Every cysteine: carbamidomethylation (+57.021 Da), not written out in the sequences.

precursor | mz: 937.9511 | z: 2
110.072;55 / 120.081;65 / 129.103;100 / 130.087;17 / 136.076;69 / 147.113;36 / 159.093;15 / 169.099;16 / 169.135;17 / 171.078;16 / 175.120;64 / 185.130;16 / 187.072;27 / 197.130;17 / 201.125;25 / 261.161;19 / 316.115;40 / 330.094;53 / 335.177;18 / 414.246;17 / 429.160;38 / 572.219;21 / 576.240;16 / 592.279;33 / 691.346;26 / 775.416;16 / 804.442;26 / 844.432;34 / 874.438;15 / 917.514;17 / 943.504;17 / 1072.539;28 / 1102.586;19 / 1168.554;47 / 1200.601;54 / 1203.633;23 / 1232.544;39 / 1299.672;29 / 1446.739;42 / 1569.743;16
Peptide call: [+42.0106]-DDGVFVQEVTQNSPAAR
Conf.: strong, 85%
Modified residues: acetylation on the N-terminus | Elemental formula: C79H123N23O30 | Matched intensity: 35% | Protein match: Neuroblast differentiation-associated protein AHNAK (AHNAK, Q09666) | Protein's organism: Homo sapiens | Precursor neutral mass: 1873.888 Da | Residues the ladder does not order: D1-G3, T10-S13, P14-A16
Identified fragments:
120.08 immonium F
175.12 y(1)
330.09 b(3)
414.25 y(4)
429.16 b(4)
844.43 y(8)
943.50 y(9)
1072.54 y(10)
1200.60 y(11)
1299.67 y(12)
1446.74 y(13)

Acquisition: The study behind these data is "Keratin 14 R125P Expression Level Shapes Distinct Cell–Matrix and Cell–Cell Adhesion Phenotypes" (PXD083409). The material is from Homo sapiens. Protein cleavage by trypsin. Analysis was carried out on Q Exactive HF.